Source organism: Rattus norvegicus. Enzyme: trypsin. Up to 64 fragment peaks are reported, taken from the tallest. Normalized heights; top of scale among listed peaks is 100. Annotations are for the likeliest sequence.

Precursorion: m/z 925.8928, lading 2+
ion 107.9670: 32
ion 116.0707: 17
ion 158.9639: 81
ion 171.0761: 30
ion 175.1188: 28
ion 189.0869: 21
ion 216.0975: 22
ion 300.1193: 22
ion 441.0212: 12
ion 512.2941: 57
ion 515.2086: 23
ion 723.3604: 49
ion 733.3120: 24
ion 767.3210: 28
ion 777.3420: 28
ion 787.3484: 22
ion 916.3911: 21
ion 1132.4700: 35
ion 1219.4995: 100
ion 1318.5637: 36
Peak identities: 1219.4995 = y10, 512.2941 = y4, 1318.5637 = y11, 1132.4700 = y9, 171.0761 = b2-H2O, 175.1188 = y1, 515.2086 = b5-H2O, 216.0975 = NT internal, 300.1193 = b3-H2O, 787.3484 = y6, 916.3911 = y7, 189.0869 = b2
Peptide call: STENTVSSEEC[+57.0215]DSHLR
Match probability: 0.99
Runners-up: -
Calculated mass: 1849.7748 Da | Intensity explained: 60% | Backbone bonds with an ion: 8 of 15 | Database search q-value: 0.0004 | Stretches of unproven order: S1-T2, E3-T5, S8-E9, C11-D12, S13-L15